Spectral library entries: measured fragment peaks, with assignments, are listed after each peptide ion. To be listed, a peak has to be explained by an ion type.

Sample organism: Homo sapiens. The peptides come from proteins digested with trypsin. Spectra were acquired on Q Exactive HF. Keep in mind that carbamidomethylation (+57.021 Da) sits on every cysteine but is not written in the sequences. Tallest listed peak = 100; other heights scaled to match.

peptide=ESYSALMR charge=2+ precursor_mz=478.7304
* [136.076, 100.0%] (imm. Y)
* [577.314, 55.1%] (y5)
* [175.119, 44.3%] (y1)
* [490.282, 28.2%] (y4)
* [740.378, 21.2%] (y6)
* [419.245, 20.4%] (y3)
* [306.160, 12.7%] (y2)
* [189.087, 9.6%] (a2)
* [199.072, 7.5%] (b2-H2O)
* [158.093, 7.2%] (y1-NH3)
* [289.133, 6.4%] (y2-NH3)
* [112.087, 4.1%] (imm. R-NH3)
* [217.081, 3.4%] (b2)
* [559.306, 3.3%] (y5-H2O)
Assignment confidence: almost certain

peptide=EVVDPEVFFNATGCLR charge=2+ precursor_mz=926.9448
* [1410.682, 100.0%] (y12)
* [1085.517, 92.9%] (y9)
* [201.123, 57.0%] (a2)
* [938.449, 48.2%] (y8)
* [229.118, 44.1%] (b2)
* [227.102, 38.2%] (int(PE))
* [1184.585, 35.1%] (y10)
* [791.380, 28.3%] (y7)
* [1525.707, 25.9%] (y13)
* [326.170, 24.5%] (int(PEV))
* [342.128, 19.4%] (int(DPE))
* [215.102, 16.1%] (int(VD))
* [175.119, 15.6%] (y1)
* [441.198, 15.2%] (int(VDPE))
* [677.337, 14.2%] (y6)
* [606.301, 14.0%] (y5)
* [1313.627, 13.3%] (y11)
* [211.107, 11.5%] (b2-H2O)
* [705.843, 10.1%] (y12 2+)
* [505.253, 9.9%] (y4)
* [199.107, 9.2%] (int(PE-CO))
* [310.177, 8.3%] (b3-H2O)
* [1624.778, 7.6%] (y14)
* [443.210, 6.7%] (b4)
* [425.201, 6.7%] (b4-H2O)
Assignment confidence: highly likely

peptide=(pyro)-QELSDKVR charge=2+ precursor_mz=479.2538
* [604.343, 100.0%] (y5)
* [175.119, 54.2%] (y1)
* [402.284, 44.9%] (y3)
* [517.311, 39.4%] (y4)
* [717.431, 28.0%] (y6)
* [302.675, 24.5%] (y5 2+)
* [359.218, 19.5%] (y6 2+)
* [274.188, 19.5%] (y2)
* [470.255, 17.5%] (p-H2O 2+)
* [241.082, 13.4%] (b2)
* [213.087, 12.9%] (a2)
* [586.332, 10.1%] (y5-H2O)
* [587.319, 9.4%] (y5-NH3)
* [112.087, 8.5%] (imm. R-NH3)
* [354.165, 8.0%] (b3)
* [158.093, 6.7%] (y1-NH3)
Assignment confidence: almost certain